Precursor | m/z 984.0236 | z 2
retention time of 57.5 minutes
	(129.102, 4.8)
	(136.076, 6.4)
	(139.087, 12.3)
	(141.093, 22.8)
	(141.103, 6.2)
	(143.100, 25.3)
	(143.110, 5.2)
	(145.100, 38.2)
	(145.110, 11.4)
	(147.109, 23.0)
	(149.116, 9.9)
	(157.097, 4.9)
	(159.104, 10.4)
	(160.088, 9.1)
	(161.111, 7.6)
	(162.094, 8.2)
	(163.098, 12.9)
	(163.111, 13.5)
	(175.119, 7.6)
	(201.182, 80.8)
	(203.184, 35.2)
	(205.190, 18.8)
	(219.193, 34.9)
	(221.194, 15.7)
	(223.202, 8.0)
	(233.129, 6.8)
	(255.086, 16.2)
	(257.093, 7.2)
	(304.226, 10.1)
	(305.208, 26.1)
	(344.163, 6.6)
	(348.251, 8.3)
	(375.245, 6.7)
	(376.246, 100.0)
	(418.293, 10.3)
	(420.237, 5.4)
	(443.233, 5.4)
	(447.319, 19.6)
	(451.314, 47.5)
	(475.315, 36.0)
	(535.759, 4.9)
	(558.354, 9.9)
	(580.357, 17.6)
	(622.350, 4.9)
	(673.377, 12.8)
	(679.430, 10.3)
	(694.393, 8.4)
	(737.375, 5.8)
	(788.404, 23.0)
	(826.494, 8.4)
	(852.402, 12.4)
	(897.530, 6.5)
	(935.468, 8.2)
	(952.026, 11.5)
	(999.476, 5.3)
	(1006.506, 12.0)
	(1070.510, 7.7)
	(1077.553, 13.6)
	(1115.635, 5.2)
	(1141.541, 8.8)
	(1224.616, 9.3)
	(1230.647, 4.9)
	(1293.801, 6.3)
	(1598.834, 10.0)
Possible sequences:
1. [iTRAQ8plex]-AVM[Oxidation]DDFAAFVEK[iTRAQ8plex] (confident, 99%)
PTMs: an iTRAQ 8-plex tag on the N-terminus, oxidation on M3 and an iTRAQ 8-plex tag on K12
Molecular formula: C75[13C]14H139N19[15N]2O26S
Calculated mass: 1966.0331 Da
Bond coverage: 11 of 11
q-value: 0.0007
Source protein: Albumin (ALB, P02768)
Organism: Homo sapiens
Measured neutral mass: 1966.033 Da
Labelled peaks:
* 305.208 = whole tag
* 348.251 = a1
* 376.246 = b1
* 447.319 = a2
* 451.314 = y1
* 475.315 = b2
* 558.354 = b3-CH4SO
* 580.357 = y2
* 622.350 = b3
* 673.377 = b4-CH4SO
* 679.430 = y3
* 737.375 = b4
* 788.404 = b5-CH4SO
* 826.494 = y4
* 852.402 = b5
* 897.530 = y5
* 935.468 = b6-CH4SO
* 999.476 = b6
* 1006.506 = b7-CH4SO
* 1070.510 = b7
* 1115.635 = y7
* 1141.541 = b8
* 1224.616 = b9-CH4SO
* 1230.647 = y8

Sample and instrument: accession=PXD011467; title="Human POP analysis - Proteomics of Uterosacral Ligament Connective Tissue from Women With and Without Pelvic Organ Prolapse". The sample under study is from Homo sapiens. Enzyme: trypsin. Acquisition instrument: Q Exactive.